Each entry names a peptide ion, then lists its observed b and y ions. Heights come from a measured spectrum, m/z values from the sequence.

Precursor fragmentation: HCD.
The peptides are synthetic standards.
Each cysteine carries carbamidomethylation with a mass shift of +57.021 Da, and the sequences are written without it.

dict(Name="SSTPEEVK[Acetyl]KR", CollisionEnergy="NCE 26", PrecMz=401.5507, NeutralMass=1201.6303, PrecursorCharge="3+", mz_array=[175.071,175.119,286.698,303.214,351.219,415.740,464.267,473.319,514.790,558.306,572.388,701.430,830.473,927.526], intensity_array=[60,50,20,20,30,80,1000,60,260,40,40,100,90,30], annotation=["b2","y1","y4²⁺","y2","y5²⁺","y6²⁺","y7²⁺","y3","y8²⁺","y9²⁺","y4","y5","y6","y7"])

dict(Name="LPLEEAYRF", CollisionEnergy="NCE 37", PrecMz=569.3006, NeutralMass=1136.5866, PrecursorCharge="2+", mz_array=[166.086,211.144,322.187,324.228,453.271,485.251,512.759,556.288,685.330,814.373,927.457,1024.510], intensity_array=[20,410,40,20,20,70,230,270,440,1000,860,250], annotation=["y1","b2","y2","b3","b4","y3","y8²⁺","y4","y5","y6","y7","y8"])

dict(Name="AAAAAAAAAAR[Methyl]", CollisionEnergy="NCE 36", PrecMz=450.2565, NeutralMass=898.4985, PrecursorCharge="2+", mz_array=[143.081,189.135,214.119,260.172,285.156,331.209,356.193,402.246,427.230,473.283,498.267,544.320,615.357,686.394,757.432,828.469], intensity_array=[790,250,1000,40,520,100,270,290,110,520,30,680,650,330,190,10], annotation=["b2","y1","b3","y2","b4","y3","b5","y4","b6","y5","b7","y6","y7","y8","y9","y10"])

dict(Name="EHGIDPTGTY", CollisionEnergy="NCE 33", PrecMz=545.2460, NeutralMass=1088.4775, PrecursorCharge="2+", mz_array=[182.081,267.109,283.129,324.130,325.151,340.150,375.674,404.185,437.214,454.709,538.251,552.241,649.294,653.278,750.342,807.363,908.411], intensity_array=[1000,390,340,210,20,40,20,20,140,40,60,670,70,20,150,350,170], annotation=["y1","b2","y2","b3","b6²⁺","y3","b7²⁺","b8²⁺","b4","b9²⁺","y5","b5","b6","y6","b7","b8","b9"])

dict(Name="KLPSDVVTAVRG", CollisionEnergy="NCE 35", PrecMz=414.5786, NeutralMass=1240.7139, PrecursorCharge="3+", mz_array=[232.140,242.186,252.150,331.209,402.246,503.294,541.298,602.362,640.366,739.435], intensity_array=[30,40,30,170,330,1000,250,160,190,20], annotation=["y2","b2","y5²⁺","y3","y4","y5","b5","y6","b6","b7"])

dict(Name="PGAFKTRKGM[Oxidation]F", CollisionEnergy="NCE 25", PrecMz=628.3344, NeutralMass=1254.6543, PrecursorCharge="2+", mz_array=[155.081,166.086,226.119,313.122,370.143,373.187,443.767,472.277,498.238,501.282,515.779,545.795,551.297,579.808,654.339,755.387,758.431,883.482,1030.550], intensity_array=[120,1000,260,140,60,190,60,40,100,140,150,350,220,420,110,290,60,140,70], annotation=["b2","y1","b3","y2","y3","b4","b8²⁺","b9²⁺","y4","b5","y8²⁺","b10²⁺","y9²⁺","y10²⁺","y5","y6","b7","y7","y8"])